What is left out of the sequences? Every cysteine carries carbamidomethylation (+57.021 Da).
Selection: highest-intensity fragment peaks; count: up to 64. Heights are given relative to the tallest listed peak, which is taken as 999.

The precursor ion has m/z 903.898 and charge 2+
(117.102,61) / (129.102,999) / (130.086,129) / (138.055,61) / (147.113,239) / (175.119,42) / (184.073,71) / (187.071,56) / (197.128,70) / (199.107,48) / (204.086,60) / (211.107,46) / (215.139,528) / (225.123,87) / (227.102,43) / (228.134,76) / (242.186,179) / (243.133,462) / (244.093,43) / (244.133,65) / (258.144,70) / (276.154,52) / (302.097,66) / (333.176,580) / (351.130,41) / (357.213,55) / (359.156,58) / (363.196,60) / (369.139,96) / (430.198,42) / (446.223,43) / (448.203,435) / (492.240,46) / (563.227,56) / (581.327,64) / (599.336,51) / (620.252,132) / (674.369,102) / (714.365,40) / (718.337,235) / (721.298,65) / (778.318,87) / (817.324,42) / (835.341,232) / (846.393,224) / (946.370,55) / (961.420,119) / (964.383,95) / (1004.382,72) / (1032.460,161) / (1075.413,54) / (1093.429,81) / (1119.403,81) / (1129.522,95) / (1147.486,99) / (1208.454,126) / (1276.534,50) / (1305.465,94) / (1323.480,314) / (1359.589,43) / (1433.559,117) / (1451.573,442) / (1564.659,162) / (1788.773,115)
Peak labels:
| m/z | ion |
|---|---|
| 147.113 | y1 |
| 276.154 | y2 |
| 333.176 | y3 |
| 448.203 | y4 |
| 563.227 | y5 |
| 620.252 | y6 |
| 721.298 | y7 |
| 778.318 | y8 |
| 835.341 | y9 |
| 964.383 | y10 |
| 1093.429 | y11 |
| 1208.454 | y12 |
| 1323.480 | y13 |
| 1451.573 | y14 |
| 1564.659 | y15 |
| 243.133 | b2 |
| 599.336 | b5 |
| 714.365 | b6 |
| 1359.589 | b13 |
| 129.102 | y1-18 |
| 130.086 | y1-17 |
| 258.144 | y2-18 |
| 817.324 | y9-18 |
| 946.370 | y10-18 |
| 1075.413 | y11-18 |
| 1305.465 | y13-18 |
| 1433.559 | y14-18 |
| 225.123 | b2-18 |
| 581.327 | b5-18 |
| 215.139 | a2 |
| 187.071 | internal EG |
| 242.186 | internal IK |
| 244.093 | internal EGG |
| 302.097 | internal N(+0.98)GE |
| 357.213 | internal IKD |
| 359.156 | internal KDD |
Candidate: EIIKDDEEGGTGDN(+0.98)GEK
P(correct): 99%
Modified residues: deamidation on N14 | Chemical formula: C72H115N19O35 | Bonds covered: 15 of 16 | Order not shown by the fragments: E1-I2

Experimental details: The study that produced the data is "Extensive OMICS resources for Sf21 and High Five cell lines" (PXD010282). Species in the dataset: Spodoptera frugiperda and Trichoplusia ni. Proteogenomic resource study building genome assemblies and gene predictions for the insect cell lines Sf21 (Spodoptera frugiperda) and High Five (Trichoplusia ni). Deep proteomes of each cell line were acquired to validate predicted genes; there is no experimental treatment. Sample details: strain: Sf21; material: cells; extract: tryptic peptides, high pH reversed-phase prefractionated; method: MaxQuant Andromeda peak list, HCD FTMS. Digestion enzyme: trypsin. Processing: isotope clusters collapsed and converted to charge 1; other peaks left as measured.